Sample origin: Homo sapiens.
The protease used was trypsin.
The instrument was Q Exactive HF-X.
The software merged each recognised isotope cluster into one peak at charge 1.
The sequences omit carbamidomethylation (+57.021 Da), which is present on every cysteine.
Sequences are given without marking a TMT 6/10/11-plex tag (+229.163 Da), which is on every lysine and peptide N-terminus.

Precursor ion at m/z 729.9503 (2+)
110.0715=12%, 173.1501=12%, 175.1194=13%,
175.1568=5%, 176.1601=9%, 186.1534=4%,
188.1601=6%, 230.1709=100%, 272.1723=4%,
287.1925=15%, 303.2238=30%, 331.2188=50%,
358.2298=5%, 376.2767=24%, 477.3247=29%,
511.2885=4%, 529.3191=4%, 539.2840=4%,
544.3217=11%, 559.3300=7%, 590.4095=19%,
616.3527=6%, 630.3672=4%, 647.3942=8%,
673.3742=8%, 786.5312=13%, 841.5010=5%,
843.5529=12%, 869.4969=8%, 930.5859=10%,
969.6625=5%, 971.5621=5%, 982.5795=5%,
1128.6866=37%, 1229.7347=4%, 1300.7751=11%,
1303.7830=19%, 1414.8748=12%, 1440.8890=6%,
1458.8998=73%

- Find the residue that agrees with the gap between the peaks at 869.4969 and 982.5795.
  Measured gap 113.0826 versus residue mass 113.0841: a match to leucine or isoleucine (L/I).

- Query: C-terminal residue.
  Residue: lysine (K).

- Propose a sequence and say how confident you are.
  TPTSGPVITK
Reliability: firm, 99%
Next best: nothing close

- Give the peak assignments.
  intact tag 230.1709, a1 303.2238, b1 331.2188, y1 376.2767, y2 477.3247, b3 529.3191, int(PTSGPV) 539.2840, y3 590.4095, b4 616.3527, b5 673.3742, y5 786.5312, a7 841.5010, y6 843.5529, b7 869.4969, y7 930.5859, b8 982.5795, y9 1128.6866, p 1458.8998

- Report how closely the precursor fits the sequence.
  The theoretical value, m/z 729.9502, yields a relative error of +0.1 ppm.